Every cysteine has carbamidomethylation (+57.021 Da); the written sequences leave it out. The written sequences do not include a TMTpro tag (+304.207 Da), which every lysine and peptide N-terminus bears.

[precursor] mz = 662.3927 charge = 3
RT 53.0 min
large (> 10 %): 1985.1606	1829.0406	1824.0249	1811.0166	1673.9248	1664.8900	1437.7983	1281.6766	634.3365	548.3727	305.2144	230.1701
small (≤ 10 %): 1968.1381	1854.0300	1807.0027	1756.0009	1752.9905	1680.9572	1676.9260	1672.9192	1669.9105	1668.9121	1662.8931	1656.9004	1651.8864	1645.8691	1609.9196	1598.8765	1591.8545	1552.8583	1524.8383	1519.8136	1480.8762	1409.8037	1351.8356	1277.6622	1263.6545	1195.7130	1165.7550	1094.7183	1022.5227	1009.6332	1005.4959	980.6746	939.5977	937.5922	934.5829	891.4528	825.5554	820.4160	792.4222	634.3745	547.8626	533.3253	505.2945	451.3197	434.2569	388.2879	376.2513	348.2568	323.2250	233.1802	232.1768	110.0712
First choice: AEEWANKPK
P(correct): 99%
Mass error: -0.0 ppm
Explained intensity: 38%
Cleavages seen: 8 of 8
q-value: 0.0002
Residues whose order the peaks leave open: none
Peak identities:
451.3197 → y1
548.3727 → y2
980.6746 → y3
1094.7183 → y4
547.8626 → y4^2+
1165.7550 → y5
1351.8356 → y6
1480.8762 → y7
1609.9196 → y8
376.2513 → b1
505.2945 → b2
634.3365 → b3
820.4160 → b4
891.4528 → b5
1005.4959 → b6
1437.7983 → b7
348.2568 → a1
792.4222 → a4
1409.8037 → a7
1985.1606 → parent
305.2144 → tag ion

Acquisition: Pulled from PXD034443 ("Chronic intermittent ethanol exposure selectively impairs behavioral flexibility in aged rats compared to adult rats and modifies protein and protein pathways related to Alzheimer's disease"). The sample was taken from Rattus norvegicus. Conditions of this sample: material: hippocampus; time: young adult (8 weeks old at start); tmt mix: ethanol gavage and water gavage rats; fraction: 7. Digest: trypsin. These spectra were measured on Q Exactive HF.